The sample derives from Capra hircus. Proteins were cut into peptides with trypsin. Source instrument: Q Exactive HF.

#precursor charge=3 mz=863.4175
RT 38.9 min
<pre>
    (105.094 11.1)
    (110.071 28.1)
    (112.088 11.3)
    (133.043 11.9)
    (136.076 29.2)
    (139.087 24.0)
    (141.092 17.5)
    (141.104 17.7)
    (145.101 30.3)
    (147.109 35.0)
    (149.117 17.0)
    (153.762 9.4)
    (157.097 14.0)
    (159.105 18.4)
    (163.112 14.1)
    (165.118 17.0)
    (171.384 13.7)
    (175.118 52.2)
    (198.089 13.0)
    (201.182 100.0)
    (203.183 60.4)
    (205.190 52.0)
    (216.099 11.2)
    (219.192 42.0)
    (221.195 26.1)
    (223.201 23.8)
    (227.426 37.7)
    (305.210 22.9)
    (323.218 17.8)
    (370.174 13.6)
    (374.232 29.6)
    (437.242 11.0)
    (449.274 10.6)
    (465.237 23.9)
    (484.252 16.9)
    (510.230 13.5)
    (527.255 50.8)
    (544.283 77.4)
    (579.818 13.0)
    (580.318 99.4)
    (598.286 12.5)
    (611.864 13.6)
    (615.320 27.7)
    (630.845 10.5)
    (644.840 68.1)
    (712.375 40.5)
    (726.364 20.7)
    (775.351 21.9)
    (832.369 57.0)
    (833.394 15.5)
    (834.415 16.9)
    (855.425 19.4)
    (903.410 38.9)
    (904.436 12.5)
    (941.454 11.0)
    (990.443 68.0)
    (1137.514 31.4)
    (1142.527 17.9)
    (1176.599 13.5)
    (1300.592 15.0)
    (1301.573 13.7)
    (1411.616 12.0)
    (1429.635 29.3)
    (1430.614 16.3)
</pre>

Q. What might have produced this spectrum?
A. (itraq8)-C(cam)K(itraq8)FDEYFSAGC(cam)APGSQR - 0.99

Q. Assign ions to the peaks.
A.
  112.088 immonium R-17
  133.043 immonium C(cam)
  136.076 immonium Y
  175.118 y1
  216.099 int. SQ
  305.210 tag ion
  370.174 int. PGSQ
  437.242 a1
  449.274 b2(2+)
  465.237 b1
  527.255 y5-17
  544.283 y5
  580.318 b4(2+)
  598.286 y6-17
  615.320 y6
  644.840 b5(2+)
  726.364 b6(2+)
  775.351 y7
  832.369 y8
  834.415 b8-18(2+)
  903.410 y9
  990.443 y10
  1137.514 y11
  1300.592 y12
  1411.616 y13-18
  1429.635 y13

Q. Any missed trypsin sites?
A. Total missed: 1 (after K2).

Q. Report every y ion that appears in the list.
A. y1, y5, y6, y7, y8, y9, y10, y11, y12 and y13.

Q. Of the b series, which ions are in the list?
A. b1, b2, b4, b5 and b6.

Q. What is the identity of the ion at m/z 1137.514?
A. The peak at m/z 1137.514 is assigned to y11, which represents the last 11 residues (FSAGCAPGSQR), charge 1+.